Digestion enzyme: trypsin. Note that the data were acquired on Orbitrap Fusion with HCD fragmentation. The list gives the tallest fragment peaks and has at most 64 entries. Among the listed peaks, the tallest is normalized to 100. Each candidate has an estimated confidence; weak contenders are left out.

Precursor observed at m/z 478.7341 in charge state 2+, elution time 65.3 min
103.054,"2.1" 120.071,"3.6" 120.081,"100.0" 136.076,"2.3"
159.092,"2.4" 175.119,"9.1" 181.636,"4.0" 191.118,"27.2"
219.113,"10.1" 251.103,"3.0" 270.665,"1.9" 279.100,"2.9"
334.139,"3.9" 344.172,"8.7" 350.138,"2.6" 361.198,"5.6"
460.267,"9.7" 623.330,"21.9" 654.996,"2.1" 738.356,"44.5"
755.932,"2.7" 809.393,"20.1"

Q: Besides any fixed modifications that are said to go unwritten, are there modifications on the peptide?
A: No, none to report.

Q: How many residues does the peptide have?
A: 7 residues in total.

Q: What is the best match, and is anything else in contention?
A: FADYVWR
Confidence: secure

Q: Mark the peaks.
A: 120.08 is immonium F; 136.08 is immonium Y; 159.09 is immonium W; 175.12 is y1+; 191.12 is a2+; 219.11 is b2+; 251.10 is int(DY-CO); 279.10 is int(DY); 334.14 is b3+; 344.17 is y2-NH3+; 361.20 is y2+; 460.27 is y3+; 623.33 is y4+; 738.36 is y5+; 809.39 is y6+

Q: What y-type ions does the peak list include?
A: y1, y2, y3, y4, y5 and y6.